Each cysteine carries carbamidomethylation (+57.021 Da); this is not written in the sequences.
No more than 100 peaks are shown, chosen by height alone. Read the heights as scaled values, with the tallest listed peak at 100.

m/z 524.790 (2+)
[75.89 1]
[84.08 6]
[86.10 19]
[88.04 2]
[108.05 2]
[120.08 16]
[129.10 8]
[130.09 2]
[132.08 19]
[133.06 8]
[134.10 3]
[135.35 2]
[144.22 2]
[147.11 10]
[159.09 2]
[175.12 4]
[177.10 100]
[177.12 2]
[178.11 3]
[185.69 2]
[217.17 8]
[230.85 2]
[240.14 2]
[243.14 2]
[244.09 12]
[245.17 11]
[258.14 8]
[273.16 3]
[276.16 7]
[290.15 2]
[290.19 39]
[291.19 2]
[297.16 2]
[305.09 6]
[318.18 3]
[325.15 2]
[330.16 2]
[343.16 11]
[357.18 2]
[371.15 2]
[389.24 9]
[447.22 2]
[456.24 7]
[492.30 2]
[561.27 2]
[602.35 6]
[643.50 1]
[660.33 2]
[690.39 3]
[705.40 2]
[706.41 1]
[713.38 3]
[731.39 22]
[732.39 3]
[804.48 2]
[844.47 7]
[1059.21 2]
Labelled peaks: 147.11 y(1), 276.16 y(2), 389.24 y(3), 258.14 b(2), 660.33 b(6), 129.10 y(1)-H2O, 130.09 y(1)-NH3, 240.14 b(2)-H2O, 84.08 K-NH3 immonium, 86.10 L/I immonium
Match: KEAM[Oxidation]LALEK [0.90]
Modified residues: oxidation on M4
Calculated mass: 1047.5634 Da
Cleavages seen: 4 of 8
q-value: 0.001
Taxon: Sordaria macrospora
Order not fixed by the main ion series: K1-E2, A3-A6

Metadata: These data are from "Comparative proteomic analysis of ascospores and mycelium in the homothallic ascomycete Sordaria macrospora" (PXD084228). The sample is from Sordaria macrospora. Sample conditions: genotype: wild type; medium: SWG medium. Peptides were produced with trypsin as the protease. Which instrument and fragmentation? Q Exactive HF and HCD.